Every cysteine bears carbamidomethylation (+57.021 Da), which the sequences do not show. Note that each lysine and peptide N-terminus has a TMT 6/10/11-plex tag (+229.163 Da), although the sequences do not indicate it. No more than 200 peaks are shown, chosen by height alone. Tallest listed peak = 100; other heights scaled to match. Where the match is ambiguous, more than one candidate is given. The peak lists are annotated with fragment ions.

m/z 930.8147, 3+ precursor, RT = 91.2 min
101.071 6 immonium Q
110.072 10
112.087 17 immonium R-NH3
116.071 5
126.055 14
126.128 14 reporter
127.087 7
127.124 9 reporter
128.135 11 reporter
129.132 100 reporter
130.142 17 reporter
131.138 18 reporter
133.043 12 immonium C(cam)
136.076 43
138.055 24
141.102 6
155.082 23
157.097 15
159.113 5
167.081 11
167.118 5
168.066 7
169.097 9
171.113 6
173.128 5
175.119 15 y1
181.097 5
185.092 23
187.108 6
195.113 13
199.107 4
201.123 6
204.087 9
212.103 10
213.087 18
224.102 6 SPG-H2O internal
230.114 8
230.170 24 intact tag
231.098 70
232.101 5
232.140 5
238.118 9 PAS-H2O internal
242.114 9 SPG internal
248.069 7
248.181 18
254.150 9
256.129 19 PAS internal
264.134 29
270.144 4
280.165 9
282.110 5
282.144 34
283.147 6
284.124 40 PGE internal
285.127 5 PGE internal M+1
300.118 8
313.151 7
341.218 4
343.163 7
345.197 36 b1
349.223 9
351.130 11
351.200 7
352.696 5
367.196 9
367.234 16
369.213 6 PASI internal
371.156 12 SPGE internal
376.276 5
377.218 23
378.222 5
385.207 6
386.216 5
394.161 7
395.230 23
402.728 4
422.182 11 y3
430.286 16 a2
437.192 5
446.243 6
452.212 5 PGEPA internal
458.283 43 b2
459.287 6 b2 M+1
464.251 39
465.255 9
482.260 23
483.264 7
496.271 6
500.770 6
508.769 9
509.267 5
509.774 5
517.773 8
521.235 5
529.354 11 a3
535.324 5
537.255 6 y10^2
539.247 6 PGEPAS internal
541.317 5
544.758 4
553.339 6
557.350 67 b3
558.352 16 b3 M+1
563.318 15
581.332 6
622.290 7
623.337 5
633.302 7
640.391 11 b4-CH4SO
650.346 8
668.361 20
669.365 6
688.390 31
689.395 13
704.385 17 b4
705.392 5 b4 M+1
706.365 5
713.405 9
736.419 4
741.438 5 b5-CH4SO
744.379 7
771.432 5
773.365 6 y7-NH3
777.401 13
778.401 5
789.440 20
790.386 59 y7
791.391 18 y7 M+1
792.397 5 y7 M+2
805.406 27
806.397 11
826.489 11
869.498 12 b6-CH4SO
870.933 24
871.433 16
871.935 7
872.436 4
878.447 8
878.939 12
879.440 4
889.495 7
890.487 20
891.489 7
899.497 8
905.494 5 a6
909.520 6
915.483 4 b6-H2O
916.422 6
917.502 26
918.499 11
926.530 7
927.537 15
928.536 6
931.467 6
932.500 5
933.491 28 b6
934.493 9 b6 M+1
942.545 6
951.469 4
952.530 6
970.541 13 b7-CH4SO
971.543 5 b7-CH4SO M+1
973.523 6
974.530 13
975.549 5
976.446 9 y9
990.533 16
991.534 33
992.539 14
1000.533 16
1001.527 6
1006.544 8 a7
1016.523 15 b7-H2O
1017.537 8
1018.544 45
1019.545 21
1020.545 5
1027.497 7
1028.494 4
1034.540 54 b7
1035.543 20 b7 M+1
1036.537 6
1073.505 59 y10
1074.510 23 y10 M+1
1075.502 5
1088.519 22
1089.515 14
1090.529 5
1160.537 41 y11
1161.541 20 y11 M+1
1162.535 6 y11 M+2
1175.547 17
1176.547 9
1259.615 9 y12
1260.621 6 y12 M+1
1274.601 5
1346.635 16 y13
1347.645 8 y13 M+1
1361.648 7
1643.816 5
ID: DIVM(ox)TQTPLSLSVSPGEPASISCR
Estimated confidence: good, 95%
Chemical formula: C115[13C]4H201N30[15N]O41S2
Bonds covered: 14 of 23
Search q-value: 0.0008
Protein's organism: Canis lupus

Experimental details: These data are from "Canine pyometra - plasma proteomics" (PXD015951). Species of origin: Canis lupus familiaris. Recorded for this sample: material: blood plasma. The digesting enzyme was trypsin. Instrument | Q Exactive Plus.